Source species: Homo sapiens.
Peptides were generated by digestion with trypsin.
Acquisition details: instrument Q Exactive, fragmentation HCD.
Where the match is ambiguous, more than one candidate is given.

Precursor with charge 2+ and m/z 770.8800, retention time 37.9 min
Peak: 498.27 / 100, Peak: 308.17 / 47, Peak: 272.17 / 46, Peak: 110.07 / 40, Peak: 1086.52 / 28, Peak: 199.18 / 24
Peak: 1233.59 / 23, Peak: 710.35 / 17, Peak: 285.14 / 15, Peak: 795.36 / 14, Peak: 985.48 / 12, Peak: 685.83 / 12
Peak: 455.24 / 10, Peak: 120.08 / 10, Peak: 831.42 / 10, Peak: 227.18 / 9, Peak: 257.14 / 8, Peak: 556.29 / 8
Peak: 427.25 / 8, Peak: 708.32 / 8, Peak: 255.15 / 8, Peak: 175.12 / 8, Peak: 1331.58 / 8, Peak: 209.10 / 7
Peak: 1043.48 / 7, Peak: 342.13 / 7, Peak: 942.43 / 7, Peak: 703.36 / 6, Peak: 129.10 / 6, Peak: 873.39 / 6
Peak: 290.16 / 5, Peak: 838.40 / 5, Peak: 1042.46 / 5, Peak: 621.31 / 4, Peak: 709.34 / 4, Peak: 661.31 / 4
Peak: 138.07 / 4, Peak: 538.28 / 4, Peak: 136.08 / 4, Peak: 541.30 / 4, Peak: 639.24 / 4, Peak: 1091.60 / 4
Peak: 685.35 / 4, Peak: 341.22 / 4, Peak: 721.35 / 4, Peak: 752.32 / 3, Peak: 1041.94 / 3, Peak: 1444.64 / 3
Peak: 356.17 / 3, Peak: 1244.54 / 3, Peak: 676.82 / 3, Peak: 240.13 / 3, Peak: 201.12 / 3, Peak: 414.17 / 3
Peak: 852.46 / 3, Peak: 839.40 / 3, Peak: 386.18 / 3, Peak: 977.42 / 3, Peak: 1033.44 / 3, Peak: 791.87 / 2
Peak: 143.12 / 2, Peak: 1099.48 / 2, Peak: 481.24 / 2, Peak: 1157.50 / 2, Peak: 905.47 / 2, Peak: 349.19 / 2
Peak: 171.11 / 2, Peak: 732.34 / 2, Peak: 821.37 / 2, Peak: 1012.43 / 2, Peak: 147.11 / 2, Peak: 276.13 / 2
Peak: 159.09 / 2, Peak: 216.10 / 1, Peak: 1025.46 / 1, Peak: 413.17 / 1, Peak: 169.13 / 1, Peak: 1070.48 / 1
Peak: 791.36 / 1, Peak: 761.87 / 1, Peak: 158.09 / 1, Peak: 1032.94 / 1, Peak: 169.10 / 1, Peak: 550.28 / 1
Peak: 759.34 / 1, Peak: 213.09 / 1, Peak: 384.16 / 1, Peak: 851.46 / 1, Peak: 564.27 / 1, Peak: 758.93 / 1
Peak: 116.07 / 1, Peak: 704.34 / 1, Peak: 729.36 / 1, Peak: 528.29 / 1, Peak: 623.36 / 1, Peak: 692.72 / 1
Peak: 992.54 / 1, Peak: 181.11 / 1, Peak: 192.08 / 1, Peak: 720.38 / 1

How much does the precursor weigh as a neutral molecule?
Applying (m/z − 1.00728) × 2 yields 1539.745 Da.

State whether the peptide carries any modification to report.
No reportable modification.

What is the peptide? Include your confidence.
VAHFTFQPDPEPR
Chance of being right: 0.99

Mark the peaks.
  110.07 Imm-H
  120.08 Imm-F
  143.12 a2+
  158.09 y1-NH3+
  171.11 b2+
  175.12 y1+
  181.11 int AH-CO
  209.10 int AH
  213.09 int PD
  255.15 y2-NH3+
  257.14 int HF-CO
  272.17 y2+
  276.13 int FQ
  285.14 int HF
  290.16 b3-H2O+
  308.17 b3+
  342.13 int DPE
  356.17 int AHF
  386.18 int HFT
  427.25 a4+
  455.24 b4+
  481.24 y4-NH3+
  498.27 y4+
  528.29 a5+
  538.28 b5-H2O+
  556.29 b5+
  676.82 y11-H2O++
  685.35 b6-H2O+
  685.83 y11++
  703.36 b6+
  710.35 y6+
  721.35 y12++
  761.87 parent-H2O++
  831.42 b7+
  838.40 y7+
  985.48 y8+
  1086.52 y9+
  1233.59 y10+

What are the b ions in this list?
b2, b3, b4, b5, b6 and b7.

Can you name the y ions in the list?
y1, y2, y4, y6, y7, y8, y9, y10, y11 and y12.

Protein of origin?
2-oxoisovalerate dehydrogenase subunit beta, mitochondrial (BCKDHB, P21953), residues 51 to 63.